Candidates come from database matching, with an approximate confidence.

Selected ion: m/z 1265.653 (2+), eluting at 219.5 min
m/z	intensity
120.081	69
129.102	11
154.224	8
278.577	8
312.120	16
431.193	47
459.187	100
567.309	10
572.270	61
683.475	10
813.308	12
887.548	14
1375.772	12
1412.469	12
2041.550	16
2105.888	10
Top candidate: [Gln->pyro-Glu]-QEAFLLNEDLGDSLDSVEALLKK
Match confidence: tentative
Measured neutral mass: 2529.291 Da
Assigned peaks:
* 120.08 = imm F
* 129.10 = y1-18
* 312.12 = b3
* 431.19 = a4
* 459.19 = b4
* 572.27 = b5
* 887.55 = y8

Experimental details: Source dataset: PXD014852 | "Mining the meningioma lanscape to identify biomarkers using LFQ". Sample origin: Homo sapiens. The proteins underwent trypsin digestion. Instrument: Q Exactive; fragmentation: HCD.